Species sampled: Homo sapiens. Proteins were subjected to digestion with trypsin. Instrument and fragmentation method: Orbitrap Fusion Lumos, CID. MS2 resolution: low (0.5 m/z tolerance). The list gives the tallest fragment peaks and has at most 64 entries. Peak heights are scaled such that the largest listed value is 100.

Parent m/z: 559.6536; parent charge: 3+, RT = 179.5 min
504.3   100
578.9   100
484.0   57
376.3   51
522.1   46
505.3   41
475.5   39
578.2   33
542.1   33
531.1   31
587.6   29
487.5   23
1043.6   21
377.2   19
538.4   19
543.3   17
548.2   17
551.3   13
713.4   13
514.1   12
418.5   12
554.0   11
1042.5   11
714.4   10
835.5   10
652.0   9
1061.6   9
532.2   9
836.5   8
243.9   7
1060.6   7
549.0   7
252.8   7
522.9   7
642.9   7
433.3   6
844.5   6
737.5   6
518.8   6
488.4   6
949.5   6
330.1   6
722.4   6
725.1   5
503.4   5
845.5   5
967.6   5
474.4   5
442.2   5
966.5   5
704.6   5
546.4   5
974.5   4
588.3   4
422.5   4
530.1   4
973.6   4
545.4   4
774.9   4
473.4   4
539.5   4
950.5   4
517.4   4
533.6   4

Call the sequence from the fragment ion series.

For the precursor at m/z 559.6536 in charge state 3+, the neutral mass is 1675.939 Da.

y series, C-terminal residue first, counted from water plus a proton (19.018):
y1 376.3: +357.3 = K(+229.16)
y2 504.3: +128.0 = Q
y4 704.6: +200.3 = a gap that could be A + E, or L/I + S, or T + V
The gap from the last y ion to the whole peptide (MH+) is 972.3, which corresponds to a gap, left open

b series | from N-terminus | start H+ (1.007):
b ion 713.4: +712.4 = a gap, left open
b ion 844.5: +131.1 = M
b ion 973.6: +129.1 = E
b ion 1060.6: +87.0 = S
Whole peptide (MH+, less water) minus the last b ion: 598.3 = a gap, left open

From b 1060.6, y 504.3 and the neutral mass: 113.1 = L/I

The steps fix [gap 712.4]MESLQK(+229.16), where a mass stands for residues that they leave open. L stands for leucine or isoleucine, which have the same mass.

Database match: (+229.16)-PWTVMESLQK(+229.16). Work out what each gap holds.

- (+229.16)-PWTV: calculated 712.411, observed 712.4
The whole peptide comes to 1675.937 Da, against 1675.939 measured.

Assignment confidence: 0.99
Fragment annotation:
| m/z | ion |
|---|---|
| 376.3 | y1 |
| 487.5 | b6^2+ |
| 504.3 | y2 |
| 505.3 | y2 13C |
| 522.1 | b7-H2O^2+ |
| 531.1 | b7^2+ |
| 554.0 | precursor-H2O^3+ |
| 578.2 | b8-H2O^2+ |
| 587.6 | b8^2+ |
| 704.6 | y4 |
| 713.4 | b4 |
| 844.5 | b5 |
| 973.6 | b6 |
| 1042.5 | b7-H2O |
| 1060.6 | b7 |